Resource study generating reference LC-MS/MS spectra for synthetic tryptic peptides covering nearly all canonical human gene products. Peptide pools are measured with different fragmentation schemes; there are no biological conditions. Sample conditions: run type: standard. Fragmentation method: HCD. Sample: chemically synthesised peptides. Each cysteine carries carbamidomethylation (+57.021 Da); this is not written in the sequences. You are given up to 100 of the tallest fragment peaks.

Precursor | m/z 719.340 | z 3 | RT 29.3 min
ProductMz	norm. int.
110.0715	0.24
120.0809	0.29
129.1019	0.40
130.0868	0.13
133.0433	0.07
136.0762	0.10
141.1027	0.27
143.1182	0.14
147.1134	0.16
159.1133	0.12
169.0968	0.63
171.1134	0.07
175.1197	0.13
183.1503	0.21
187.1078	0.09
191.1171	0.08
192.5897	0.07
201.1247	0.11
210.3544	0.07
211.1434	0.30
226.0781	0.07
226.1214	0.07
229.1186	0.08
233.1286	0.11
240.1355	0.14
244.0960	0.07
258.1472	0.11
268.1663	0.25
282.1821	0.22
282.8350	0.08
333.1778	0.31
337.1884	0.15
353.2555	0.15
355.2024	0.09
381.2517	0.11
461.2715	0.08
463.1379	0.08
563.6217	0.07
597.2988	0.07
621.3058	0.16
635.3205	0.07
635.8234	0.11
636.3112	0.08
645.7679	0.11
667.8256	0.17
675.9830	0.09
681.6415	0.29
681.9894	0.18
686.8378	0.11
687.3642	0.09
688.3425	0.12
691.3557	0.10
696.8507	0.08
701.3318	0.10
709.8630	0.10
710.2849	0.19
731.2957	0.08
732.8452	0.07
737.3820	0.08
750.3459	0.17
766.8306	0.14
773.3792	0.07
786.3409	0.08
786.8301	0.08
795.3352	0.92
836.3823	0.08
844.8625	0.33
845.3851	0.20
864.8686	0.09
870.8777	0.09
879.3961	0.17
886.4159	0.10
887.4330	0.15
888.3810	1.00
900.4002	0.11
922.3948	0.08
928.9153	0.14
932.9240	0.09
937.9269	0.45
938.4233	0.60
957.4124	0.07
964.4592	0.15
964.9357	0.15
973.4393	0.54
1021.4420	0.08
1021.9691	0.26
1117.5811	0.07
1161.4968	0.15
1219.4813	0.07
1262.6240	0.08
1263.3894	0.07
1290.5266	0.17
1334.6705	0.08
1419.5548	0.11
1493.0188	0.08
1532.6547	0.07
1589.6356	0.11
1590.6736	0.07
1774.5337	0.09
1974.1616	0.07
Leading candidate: LPAVSVGLEECNHECKGEK
Assignment confidence: very high, 99%
PTMs: only the fixed ones; Molecular formula: C89H146N26O32S2; Theoretical neutral mass: 2155.0038 Da; Cleavages seen: 15 of 18; Neutral mass: 2154.998 Da
Ions assigned: y(1) (147.1134) | y(3) (333.1778) | y(4) (461.2715) | y(5) (621.3058) | y(6) (750.3459) | y(9) (1161.4968) | y(10) (1290.5266) | y(10)++ (645.7679) | y(11) (1419.5548) | y(11)++ (710.2849) | y(12) (1532.6547) | y(12)++ (766.8306) | y(13)++ (795.3352) | y(14)++ (844.8625) | y(15)++ (888.3810) | y(16)++ (937.9269) | y(17)++ (973.4393) | y(18)++ (1021.9691) | b(2) (211.1434) | b(3) (282.1821) | b(4) (381.2517) | y(1)-H2O (129.1019) | y(1)-NH3 (130.0868) | y(2)-H2O (258.1472) | y(13)-H2O++ (786.3409) | y(13)-NH3++ (786.8301) | y(15)-H2O++ (879.3961) | y(16)-H2O++ (928.9153) | y(17)-NH3++ (964.9357) | a(2) (183.1503) | a(4) (353.2555) | internal PA-CO (141.1027) | internal AV-CO (143.1182) | internal VS-CO (159.1133) | internal PA (169.0968) | internal AV (171.1134) | internal VS (187.1078) | internal PAV (268.1663) | immonium H (110.0715) | immonium C(cam) (133.0433) | y(16)++ isotope (938.4233)